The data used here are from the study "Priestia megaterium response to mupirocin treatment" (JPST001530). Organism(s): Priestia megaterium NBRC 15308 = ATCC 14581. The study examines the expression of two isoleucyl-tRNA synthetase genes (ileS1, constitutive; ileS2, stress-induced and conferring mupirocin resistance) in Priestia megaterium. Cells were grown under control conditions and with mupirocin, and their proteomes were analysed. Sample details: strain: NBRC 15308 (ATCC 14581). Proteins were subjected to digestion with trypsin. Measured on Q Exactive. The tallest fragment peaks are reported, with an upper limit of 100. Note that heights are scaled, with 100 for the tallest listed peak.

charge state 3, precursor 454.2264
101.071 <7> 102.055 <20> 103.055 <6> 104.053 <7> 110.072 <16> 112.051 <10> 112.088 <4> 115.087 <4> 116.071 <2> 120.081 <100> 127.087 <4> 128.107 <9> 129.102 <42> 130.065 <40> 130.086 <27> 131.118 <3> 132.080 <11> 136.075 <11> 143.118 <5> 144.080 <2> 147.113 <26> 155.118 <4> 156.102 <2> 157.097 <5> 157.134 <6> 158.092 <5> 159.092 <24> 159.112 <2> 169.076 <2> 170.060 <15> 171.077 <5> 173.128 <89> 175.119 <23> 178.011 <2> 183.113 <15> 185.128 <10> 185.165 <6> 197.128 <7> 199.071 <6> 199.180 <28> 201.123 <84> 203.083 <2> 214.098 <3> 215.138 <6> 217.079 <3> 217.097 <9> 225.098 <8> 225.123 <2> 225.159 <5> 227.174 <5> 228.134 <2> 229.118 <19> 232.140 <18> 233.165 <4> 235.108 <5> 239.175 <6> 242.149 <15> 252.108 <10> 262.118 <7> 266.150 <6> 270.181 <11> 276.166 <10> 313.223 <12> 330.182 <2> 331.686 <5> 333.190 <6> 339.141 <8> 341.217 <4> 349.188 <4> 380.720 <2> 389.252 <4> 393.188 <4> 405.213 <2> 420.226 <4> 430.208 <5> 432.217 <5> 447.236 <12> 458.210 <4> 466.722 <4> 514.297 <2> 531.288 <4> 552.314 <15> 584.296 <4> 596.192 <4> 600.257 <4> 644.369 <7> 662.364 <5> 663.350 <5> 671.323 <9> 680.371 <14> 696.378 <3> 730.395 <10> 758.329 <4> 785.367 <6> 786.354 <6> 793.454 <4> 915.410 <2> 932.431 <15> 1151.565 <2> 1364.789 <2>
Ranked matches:
  VESIFNSHNWK (confident, 99%)
Elemental formula: C62H89N17O18
Theoretical neutral mass: 1359.6571 Da
Mass error: +0.2 ppm
Intensity explained: 41%
Bond coverage: 8 of 10
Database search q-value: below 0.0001
Organism: Priestia megaterium
Neutral mass: 1359.657 Da
Assigned peaks:
102.055  Imm-E
110.072  Imm-H
120.081  Imm-F
129.102  y1-H2O
130.086  y1-NH3
147.113  y1
159.092  Imm-W
201.123  a2
229.118  b2
333.190  y2
339.141  internal NSH
393.188  y6++
430.208  y3-NH3
447.236  y3
458.210  y7-NH3++
466.722  y7++
584.296  y4
671.323  y5
785.367  y6
915.410  y7-NH3
932.431  y7